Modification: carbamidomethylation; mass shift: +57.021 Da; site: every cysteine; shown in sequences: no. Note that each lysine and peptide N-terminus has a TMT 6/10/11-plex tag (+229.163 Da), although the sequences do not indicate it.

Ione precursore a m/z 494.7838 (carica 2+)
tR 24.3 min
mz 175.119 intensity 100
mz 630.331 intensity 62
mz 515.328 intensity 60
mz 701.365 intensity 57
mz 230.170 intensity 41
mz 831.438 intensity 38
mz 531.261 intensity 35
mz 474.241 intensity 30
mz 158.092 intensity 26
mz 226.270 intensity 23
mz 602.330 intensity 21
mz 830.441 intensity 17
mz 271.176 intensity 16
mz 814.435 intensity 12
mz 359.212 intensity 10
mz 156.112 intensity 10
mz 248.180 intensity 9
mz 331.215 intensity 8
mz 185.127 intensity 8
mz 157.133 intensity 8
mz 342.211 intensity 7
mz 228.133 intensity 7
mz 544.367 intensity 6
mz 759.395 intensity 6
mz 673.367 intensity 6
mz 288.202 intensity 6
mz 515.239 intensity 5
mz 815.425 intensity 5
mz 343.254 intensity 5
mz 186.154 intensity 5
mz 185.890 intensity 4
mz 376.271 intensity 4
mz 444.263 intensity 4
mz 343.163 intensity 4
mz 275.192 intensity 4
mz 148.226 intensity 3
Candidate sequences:
1. EDGVALR: 98%
Mass error: -2.2 ppm; Bonds covered: 6 of 6; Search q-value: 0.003; Protein match: Transcription factor 4 (TCF4, P15884); Protein positions: 456-462; Organism: Homo sapiens; Observed mass: 987.553 Da
Matched peaks:
| m/z | ion |
|---|---|
| 157.133 | int(AL-CO) |
| 158.092 | y1-NH3 |
| 175.119 | y1 |
| 185.127 | int(AL) |
| 228.133 | int(GVA) |
| 230.170 | whole tag |
| 271.176 | y2-NH3 |
| 288.202 | y2 |
| 331.215 | a1 |
| 342.211 | y3-NH3 |
| 343.163 | int(DGVA) |
| 359.212 | b1 |
| 474.241 | b2 |
| 515.328 | y5 |
| 531.261 | b3 |
| 602.330 | a4 |
| 630.331 | b4 |
| 673.367 | a5 |
| 701.365 | b5 |

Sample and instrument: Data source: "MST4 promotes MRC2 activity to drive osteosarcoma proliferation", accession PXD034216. The sample was sourced from Homo sapiens. Proteolytic enzyme: trypsin. Setup: Orbitrap Fusion, HCD.